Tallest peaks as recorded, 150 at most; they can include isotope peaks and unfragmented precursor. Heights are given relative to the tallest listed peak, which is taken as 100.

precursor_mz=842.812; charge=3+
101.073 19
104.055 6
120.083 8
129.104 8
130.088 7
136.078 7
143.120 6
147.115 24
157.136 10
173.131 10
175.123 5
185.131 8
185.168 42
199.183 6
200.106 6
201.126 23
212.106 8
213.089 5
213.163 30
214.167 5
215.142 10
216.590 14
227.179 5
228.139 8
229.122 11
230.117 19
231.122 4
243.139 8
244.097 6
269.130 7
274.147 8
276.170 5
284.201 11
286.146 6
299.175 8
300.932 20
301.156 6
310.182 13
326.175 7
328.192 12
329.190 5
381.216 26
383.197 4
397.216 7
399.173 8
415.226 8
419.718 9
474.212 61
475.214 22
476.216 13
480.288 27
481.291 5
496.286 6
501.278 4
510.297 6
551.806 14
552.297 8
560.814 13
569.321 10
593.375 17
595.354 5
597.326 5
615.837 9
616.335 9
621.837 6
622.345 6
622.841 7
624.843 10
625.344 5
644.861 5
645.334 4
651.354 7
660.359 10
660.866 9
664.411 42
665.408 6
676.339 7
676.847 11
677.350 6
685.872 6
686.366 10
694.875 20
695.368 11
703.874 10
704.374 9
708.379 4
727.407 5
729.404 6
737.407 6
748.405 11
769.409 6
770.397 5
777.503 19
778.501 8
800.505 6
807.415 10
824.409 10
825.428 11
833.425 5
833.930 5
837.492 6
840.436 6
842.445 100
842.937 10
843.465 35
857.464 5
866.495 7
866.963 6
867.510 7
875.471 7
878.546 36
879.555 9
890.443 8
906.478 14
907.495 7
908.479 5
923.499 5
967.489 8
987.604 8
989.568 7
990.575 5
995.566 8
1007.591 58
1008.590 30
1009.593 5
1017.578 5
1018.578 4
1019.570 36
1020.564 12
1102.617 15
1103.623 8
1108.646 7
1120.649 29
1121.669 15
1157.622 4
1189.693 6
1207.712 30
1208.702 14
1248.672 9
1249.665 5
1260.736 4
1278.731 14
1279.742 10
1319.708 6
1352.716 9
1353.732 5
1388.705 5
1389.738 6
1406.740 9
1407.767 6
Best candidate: LVDSPHVSALTQASLETLAIVAYK, confident
PTMs: none; Molecular formula: C114H188N28O36; Calculated monoisotopic mass: 2525.3741 Da; Intensity explained: 55%; Backbone bonds with an ion: 19 of 23; Species: Brochothrix thermosphacta
Fragment matches: 101.073 -> immonium Q | 129.104 -> y1-H2O | 130.088 -> y1-NH3 | 136.078 -> immonium Y | 147.115 -> y1 | 157.136 -> internal AL-CO | 173.131 -> internal SL-CO | 185.131 -> internal AL | 185.168 -> a2 | 200.106 -> internal QA | 201.126 -> internal SL | 212.106 -> internal TQ-H2O | 213.163 -> b2 | 214.167 -> b2 isotope | 215.142 -> internal LT | 230.117 -> internal TQ | 231.122 -> internal TQ isotope | 243.139 -> internal LE | 284.201 -> internal AIV | 301.156 -> internal TQA | 310.182 -> y2 | 328.192 -> b3 | 381.216 -> y3 | 397.216 -> b4-H2O | 415.226 -> b4 | 480.288 -> y4 | 481.291 -> y4 isotope | 501.278 -> b10-H2O++ | 551.806 -> b11-H2O++ | 560.814 -> b11++ | 593.375 -> y5 | 595.354 -> y11-H2O++ | 615.837 -> b12-H2O++ | 616.335 -> b12-NH3++ | 624.843 -> b12++ | 625.344 -> b12++ isotope | 651.354 -> b13-H2O++ | 660.359 -> b13++ | 660.866 -> b13++ isotope | 664.411 -> y6 | 694.875 -> b14-H2O++ | 695.368 -> b14-NH3++ | 703.874 -> b14++ | 704.374 -> b14++ isotope | 748.405 -> b7 | 777.503 -> y7 | 778.501 -> y7 isotope | 837.492 -> y16-H2O++ | 866.963 -> b17-NH3++ | 875.471 -> b17++ | 878.546 -> y8 | 879.555 -> y8 isotope | 906.478 -> b9 | 923.499 -> b18-NH3++ | 989.568 -> y9-H2O | 990.575 -> y9-H2O isotope | 1007.591 -> y9 | 1008.590 -> y9 isotope | 1009.593 -> y9 2nd isotope | 1019.570 -> b10 | 1102.617 -> b11-H2O | 1103.623 -> b11-H2O isotope | 1157.622 -> y22++ | 1189.693 -> y11-H2O | 1207.712 -> y11 | 1248.672 -> b12 | 1260.736 -> y12-H2O | 1278.731 -> y12 | 1279.742 -> y12 isotope | 1319.708 -> b13 | 1389.738 -> b14-NH3 | 1406.740 -> b14

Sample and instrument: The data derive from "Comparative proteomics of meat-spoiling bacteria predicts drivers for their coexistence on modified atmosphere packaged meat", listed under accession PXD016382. Experimental condition: material: bacterial cells; medium: meat simulation medium; time: exponential growth phase. The protease here was trypsin. How were the spectra acquired? On Q Exactive HF-X, using HCD.